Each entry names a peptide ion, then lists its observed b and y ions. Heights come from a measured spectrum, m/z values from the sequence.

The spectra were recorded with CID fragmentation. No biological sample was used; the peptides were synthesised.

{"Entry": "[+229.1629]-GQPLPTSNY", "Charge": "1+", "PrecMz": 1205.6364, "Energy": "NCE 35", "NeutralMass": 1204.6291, "mz": [383.156, 415.250, 484.204, 512.303, 581.257, 625.387, 694.341, 722.440, 791.393, 823.488, 910.520, 919.452, 1024.562], "height": [1, 34, 1, 13, 30, 100, 2, 3, 29, 20, 18, 3, 50], "annotation": ["y3", "b2", "y4", "b3", "y5", "b4", "y6", "b5", "y7", "b6", "b7", "y8", "b8"]}

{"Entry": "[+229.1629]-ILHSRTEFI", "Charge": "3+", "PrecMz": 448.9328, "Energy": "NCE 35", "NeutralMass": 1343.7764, "mz": [132.102, 279.170, 297.202, 340.718, 343.254, 418.769, 456.338, 469.293, 533.814, 593.397, 607.348, 665.362, 752.394], "height": [4, 6, 12, 2, 3, 3, 14, 2, 42, 11, 100, 2, 13], "annotation": ["y1", "y2", "b3^2", "b4^2", "b1", "b5^2", "b2", "b6^2", "b7^2", "b3", "b8^2", "y5", "y6"]}

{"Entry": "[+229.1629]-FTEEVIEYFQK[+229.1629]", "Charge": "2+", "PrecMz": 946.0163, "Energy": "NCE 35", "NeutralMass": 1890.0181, "mz": [376.276, 377.239, 478.286, 504.334, 607.329, 651.403, 736.371, 814.466, 835.440, 948.524, 1056.593, 1077.567, 1155.661, 1240.630, 1284.704, 1387.698, 1413.746, 1514.794, 1515.757], "height": [26, 19, 12, 25, 31, 42, 91, 75, 100, 13, 65, 71, 40, 34, 29, 16, 14, 29, 31], "annotation": ["y1", "b1", "b2", "y2", "b3", "y3", "b4", "y4", "b5", "b6", "y6", "b7", "y7", "b8", "y8", "b9", "y9", "y10", "b10"]}

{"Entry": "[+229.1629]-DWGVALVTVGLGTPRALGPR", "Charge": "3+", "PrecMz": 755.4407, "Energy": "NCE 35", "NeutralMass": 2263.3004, "mz": [272.172, 329.193, 345.197, 383.738, 434.262, 442.277, 462.772, 513.314, 519.314, 531.276, 547.825, 588.298, 597.359, 647.883, 669.415, 687.366, 697.417, 758.403, 766.468, 789.478, 839.012, 867.516, 871.488, 876.504, 912.022, 924.537, 960.562, 968.565, 970.556, 997.075, 1037.621, 1045.602, 1071.604, 1094.643, 1170.672, 1193.711, 1227.693, 1294.759, 1340.778], "height": [1, 2, 27, 5, 1, 4, 2, 9, 2, 9, 5, 21, 6, 11, 6, 40, 11, 36, 9, 18, 9, 41, 46, 7, 7, 8, 100, 9, 19, 9, 5, 22, 8, 5, 1, 2, 6, 2, 1], "annotation": ["y2", "y3", "b1", "y7^2", "y8^2", "y4", "y9^2", "y5", "y10^2", "b2", "y11^2", "b3", "y12^2", "y13^2", "y6", "b4", "y14^2", "b5", "y7", "y16^2", "y17^2", "y8", "b6", "b15^2", "b16^2", "y9", "y19^2", "b17^2", "b7", "b18^2", "y10", "b19^2", "b8", "y11", "b9", "y12", "b10", "y13", "b11"]}

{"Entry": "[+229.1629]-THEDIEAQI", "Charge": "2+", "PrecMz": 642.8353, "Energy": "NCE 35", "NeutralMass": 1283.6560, "mz": [260.160, 331.198, 356.677, 413.219, 468.277, 477.740, 513.259, 573.324, 577.288, 597.319, 712.346, 825.430, 954.453, 1025.510], "height": [3, 2, 2, 2, 2, 20, 25, 1, 100, 2, 4, 11, 14, 22], "annotation": ["y2", "y3", "b4^2", "b5^2", "b2", "b6^2", "b7^2", "y5", "b8^2", "b3", "b4", "b5", "y8", "b7"]}

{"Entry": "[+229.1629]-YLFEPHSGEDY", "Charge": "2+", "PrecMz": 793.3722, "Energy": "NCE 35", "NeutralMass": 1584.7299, "mz": [297.108, 393.234, 506.318, 508.774, 552.290, 570.204, 580.801, 645.322, 653.386, 702.835, 707.263, 782.429, 804.316, 879.481, 933.358, 1016.540, 1080.427, 1103.572, 1193.511], "height": [2, 6, 11, 25, 25, 8, 6, 48, 22, 96, 7, 100, 52, 11, 2, 34, 3, 3, 4], "annotation": ["y2", "b1", "b2", "b6^2", "b7^2", "y5", "b8^2", "b9^2", "b3", "b10^2", "y6", "b4", "y7", "b5", "y8", "b6", "y9", "b7", "y10"]}

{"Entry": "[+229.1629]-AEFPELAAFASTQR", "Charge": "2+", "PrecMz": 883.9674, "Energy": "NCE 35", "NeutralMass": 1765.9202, "mz": [301.207, 404.225, 430.250, 491.257, 562.294, 577.318, 674.371, 709.363, 780.400, 803.414, 851.437, 916.498, 964.521, 987.535, 1058.572, 1093.564, 1190.616, 1205.640, 1276.677, 1337.685, 1363.710, 1466.727, 1592.816], "height": [10, 1, 48, 3, 4, 37, 3, 8, 12, 28, 19, 13, 22, 16, 18, 5, 100, 11, 10, 37, 3, 14, 4], "annotation": ["b1", "y3", "b2", "y4", "y5", "b3", "b4", "y6", "y7", "b5", "y8", "b6", "y9", "b7", "b8", "y10", "y11", "b9", "b10", "y12", "b11", "y13", "b13"]}

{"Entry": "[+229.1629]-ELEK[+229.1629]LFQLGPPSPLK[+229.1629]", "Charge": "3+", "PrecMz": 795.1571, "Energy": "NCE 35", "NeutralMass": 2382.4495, "mz": [293.710, 359.213, 376.276, 434.279, 462.789, 472.297, 479.802, 489.360, 519.331, 536.344, 586.413, 601.339, 609.879, 656.895, 673.445, 713.437, 730.450, 758.961, 770.497, 807.487, 856.013, 867.550, 892.066, 899.529, 924.572, 948.056, 956.587, 958.597, 1004.598, 1013.129, 1037.656, 1071.681, 1165.714, 1218.750, 1312.783, 1346.808, 1425.867, 1459.892, 1516.914], "height": [3, 4, 13, 50, 2, 2, 7, 5, 2, 13, 29, 6, 20, 2, 79, 2, 92, 100, 30, 10, 1, 58, 7, 16, 49, 2, 4, 2, 4, 7, 15, 39, 3, 3, 2, 6, 1, 6, 20], "annotation": ["y3^2", "b1", "y1", "y6^2", "y7^2", "b2", "b4^2", "y2", "y8^2", "b5^2", "y3", "b3", "b6^2", "y10^2", "y4", "y11^2", "b8^2", "b9^2", "y5", "b10^2", "b11^2", "y6", "y12^2", "b12^2", "y7", "b13^2", "y13^2", "b4", "b14^2", "y14^2", "y8", "b5", "y9", "b6", "y10", "b7", "y11", "b8", "b9"]}

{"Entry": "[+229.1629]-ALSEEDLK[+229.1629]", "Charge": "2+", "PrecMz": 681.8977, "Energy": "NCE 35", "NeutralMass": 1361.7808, "mz": [301.207, 376.276, 414.291, 489.360, 501.323, 604.387, 630.366, 733.429, 759.409, 862.472, 874.436, 949.504, 987.520, 1062.588], "height": [14, 10, 13, 94, 6, 13, 14, 13, 9, 7, 100, 23, 9, 17], "annotation": ["b1", "y1", "b2", "y2", "b3", "y3", "b4", "y4", "b5", "y5", "b6", "y6", "b7", "y7"]}

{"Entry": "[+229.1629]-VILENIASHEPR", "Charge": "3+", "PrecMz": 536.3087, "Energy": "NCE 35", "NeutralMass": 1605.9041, "mz": [175.119, 201.111, 269.640, 272.172, 313.156, 329.239, 348.675, 401.214, 405.217, 442.323, 462.238, 526.760, 555.407, 583.302, 603.856, 625.305, 639.844, 668.377, 684.449, 696.342, 716.904, 798.492, 809.426, 911.576, 923.469, 982.613, 1069.646], "height": [14, 3, 16, 39, 12, 6, 20, 22, 12, 27, 36, 73, 23, 3, 14, 88, 8, 66, 41, 88, 16, 100, 8, 12, 3, 8, 5], "annotation": ["y1", "y3^2", "y4^2", "y2", "y5^2", "b1", "y6^2", "y3", "y7^2", "b2", "y8^2", "y9^2", "b3", "y10^2", "b9^2", "y5", "y11^2", "b10^2", "b4", "y6", "b11^2", "b5", "y7", "b6", "y8", "b7", "b8"]}

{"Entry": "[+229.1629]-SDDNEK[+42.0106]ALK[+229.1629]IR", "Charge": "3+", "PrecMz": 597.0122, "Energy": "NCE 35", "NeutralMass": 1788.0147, "mz": [175.119, 288.203, 317.202, 323.234, 379.776, 415.295, 432.229, 480.727, 500.347, 516.246, 547.256, 564.869, 572.788, 621.890, 645.461, 661.299, 679.404, 736.917, 751.417, 758.545, 790.342, 807.959, 829.582, 960.447, 999.688, 1031.484, 1144.568], "height": [4, 1, 2, 2, 9, 5, 20, 4, 61, 1, 46, 17, 3, 100, 5, 8, 36, 11, 53, 6, 27, 72, 9, 4, 3, 5, 2], "annotation": ["y1", "y2", "b1", "y3^2", "y4^2", "y5^2", "b2", "b6^2", "y6^2", "b7^2", "b3", "y7^2", "b8^2", "y8^2", "y3", "b4", "y9^2", "y10^2", "b9^2", "y4", "b5", "b10^2", "y5", "b6", "y6", "b7", "b8"]}

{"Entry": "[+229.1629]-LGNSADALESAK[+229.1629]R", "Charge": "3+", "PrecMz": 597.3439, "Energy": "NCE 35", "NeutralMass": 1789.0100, "mz": [175.119, 343.254, 345.727, 400.276, 410.248, 466.790, 502.309, 514.319, 532.377, 559.822, 601.351, 638.857, 672.388, 690.446, 724.389, 787.415, 808.456, 819.489, 858.452, 971.536, 1003.610, 1100.578], "height": [2, 4, 33, 2, 2, 2, 100, 4, 2, 2, 2, 4, 3, 5, 15, 54, 36, 15, 11, 4, 2, 7], "annotation": ["y1", "b1", "y4^2", "b2", "y5^2", "y6^2", "y7^2", "b3", "y2", "y8^2", "b4", "y10^2", "b5", "y4", "y12^2", "b6", "b12^2", "y5", "b7", "b8", "y7", "b9"]}

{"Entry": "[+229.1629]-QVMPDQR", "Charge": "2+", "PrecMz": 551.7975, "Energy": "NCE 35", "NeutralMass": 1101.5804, "mz": [175.119, 303.178, 358.229, 418.204, 457.297, 515.257, 588.338, 646.298, 745.366, 800.417, 928.476], "height": [2, 73, 5, 1, 6, 2, 11, 2, 3, 100, 3], "annotation": ["y1", "y2", "b1", "y3", "b2", "y4", "b3", "y5", "y6", "b5", "b6"]}